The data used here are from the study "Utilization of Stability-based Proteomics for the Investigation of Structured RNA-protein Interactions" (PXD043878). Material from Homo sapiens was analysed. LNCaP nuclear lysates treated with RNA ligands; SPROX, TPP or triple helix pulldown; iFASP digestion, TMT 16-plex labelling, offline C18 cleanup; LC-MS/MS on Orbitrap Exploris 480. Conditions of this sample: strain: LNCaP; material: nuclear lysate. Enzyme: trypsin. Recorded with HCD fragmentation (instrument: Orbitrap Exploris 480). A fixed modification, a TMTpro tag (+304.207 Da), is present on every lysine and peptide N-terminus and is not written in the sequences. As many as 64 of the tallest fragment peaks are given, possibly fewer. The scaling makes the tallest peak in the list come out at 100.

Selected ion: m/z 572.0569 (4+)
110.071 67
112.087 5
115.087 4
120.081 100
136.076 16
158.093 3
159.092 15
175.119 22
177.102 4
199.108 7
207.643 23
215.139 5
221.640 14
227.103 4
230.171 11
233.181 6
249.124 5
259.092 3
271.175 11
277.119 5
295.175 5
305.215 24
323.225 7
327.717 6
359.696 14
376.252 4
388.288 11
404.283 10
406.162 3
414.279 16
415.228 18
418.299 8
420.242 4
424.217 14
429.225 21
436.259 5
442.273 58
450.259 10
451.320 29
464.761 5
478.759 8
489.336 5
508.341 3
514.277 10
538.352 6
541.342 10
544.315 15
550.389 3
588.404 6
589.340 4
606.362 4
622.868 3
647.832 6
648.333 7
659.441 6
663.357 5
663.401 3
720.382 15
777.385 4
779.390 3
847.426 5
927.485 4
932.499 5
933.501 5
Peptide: HFEELETIMDREK (prob. 99%)
Modifications: only the fixed ones
Formula: C88[13C]14H163N21[15N]4O31S
Theoretical neutral mass: 2284.2019 Da
Share of listed intensity explained: 51%
Protein match: SWI/SNF complex subunit SMARCC1 (SMARCC1, Q92922)
Protein positions: 913-925
Organism: Homo sapiens
Measured neutral mass: 2284.198 Da
Order not shown by the fragments: E6-E12
Ions assigned:
110.071 67 H immonium
112.087 5 R-NH3 immonium
115.087 4 ?
120.081 100 F immonium
136.076 16 ?
158.093 3 ?
159.092 15 ?
175.119 22 ?
177.102 4 ?
199.108 7 ?
207.643 23 ?
215.139 5 internal-TI
221.640 14 b1²⁺
227.103 4 ?
230.171 11 ?
233.181 6 ?
249.124 5 internal-FE-CO
259.092 3 internal-EE
271.175 11 ?
277.119 5 internal-FE
295.175 5 b2²⁺
305.215 24 tag ion
323.225 7 ?
327.717 6 ?
359.696 14 b3²⁺
376.252 4 ?
388.288 11 ?
404.283 10 ?
406.162 3 internal-FEE
414.279 16 a1
415.228 18 ?
418.299 8 ?
420.242 4 ?
424.217 14 b4²⁺
429.225 21 ?
436.259 5 ?
442.273 58 b1
450.259 10 ?
451.320 29 y1
464.761 5 ?
478.759 8 ?
489.336 5 ?
508.341 3 ?
514.277 10 ?
538.352 6 ?
541.342 10 ?
544.315 15 ?
550.389 3 ?
588.404 6 ?
589.340 4 b2
606.362 4 ?
622.868 3 ?
647.832 6 ?
648.333 7 ?
659.441 6 ?
663.357 5 y8²⁺
663.401 3 ?
720.382 15 ?
777.385 4 ?
779.390 3 ?
847.426 5 b4
927.485 4 ?
932.499 5 ?
933.501 5 ?